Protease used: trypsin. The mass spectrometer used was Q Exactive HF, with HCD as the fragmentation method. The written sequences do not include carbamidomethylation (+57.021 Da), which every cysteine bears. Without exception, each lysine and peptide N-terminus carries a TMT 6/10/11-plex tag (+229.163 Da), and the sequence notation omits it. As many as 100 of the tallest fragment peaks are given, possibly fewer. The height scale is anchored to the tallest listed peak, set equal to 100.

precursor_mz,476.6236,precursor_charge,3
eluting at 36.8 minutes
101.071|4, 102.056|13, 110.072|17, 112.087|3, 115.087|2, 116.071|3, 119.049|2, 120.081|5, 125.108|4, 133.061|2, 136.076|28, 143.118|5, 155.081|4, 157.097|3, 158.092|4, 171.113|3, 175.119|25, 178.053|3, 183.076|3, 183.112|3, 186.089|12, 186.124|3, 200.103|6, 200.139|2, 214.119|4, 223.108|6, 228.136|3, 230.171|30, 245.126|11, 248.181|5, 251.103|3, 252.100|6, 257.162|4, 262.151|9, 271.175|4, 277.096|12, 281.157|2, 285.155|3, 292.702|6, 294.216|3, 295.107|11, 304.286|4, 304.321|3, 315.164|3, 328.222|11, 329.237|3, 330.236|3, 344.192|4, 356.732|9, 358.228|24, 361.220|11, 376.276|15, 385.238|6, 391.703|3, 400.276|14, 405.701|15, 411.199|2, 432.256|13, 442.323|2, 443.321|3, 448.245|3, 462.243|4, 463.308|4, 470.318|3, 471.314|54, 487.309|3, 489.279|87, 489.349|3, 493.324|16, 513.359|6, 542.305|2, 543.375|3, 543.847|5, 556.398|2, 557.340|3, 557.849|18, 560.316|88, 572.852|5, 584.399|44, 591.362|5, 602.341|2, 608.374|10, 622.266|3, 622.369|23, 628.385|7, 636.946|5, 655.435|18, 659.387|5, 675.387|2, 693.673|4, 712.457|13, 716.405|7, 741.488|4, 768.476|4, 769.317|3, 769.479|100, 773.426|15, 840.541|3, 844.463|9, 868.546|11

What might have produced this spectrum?
QLLAGGVAGAVSR 0.99

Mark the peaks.
175.119 -> y1 | 262.151 -> y2 | 361.220 -> y3 | 432.256 -> y4 | 489.279 -> y5 | 560.316 -> y6 | 659.387 -> y7 | 716.405 -> y8 | 773.426 -> y9 | 844.463 -> y10 | 358.228 -> b1 | 471.314 -> b2 | 584.399 -> b3 | 655.435 -> b4 | 712.457 -> b5 | 769.479 -> b6 | 868.546 -> b7 | 158.092 -> y1-NH3 | 245.126 -> y2-NH3 | 344.192 -> y3-NH3 | 542.305 -> y6-H2O | 330.236 -> a1 | 443.321 -> a2 | 556.398 -> a3 | 741.488 -> a6 | 143.118 -> VA-CO internal | 157.097 -> GV internal | 171.113 -> VA internal | 186.089 -> AGG internal | 200.103 -> AGA internal | 214.119 -> GGV internal | 228.136 -> GVA internal | 285.155 -> AGGV internal | 101.071 -> imm. Q | 112.087 -> imm. R-NH3 | 230.171 -> whole tag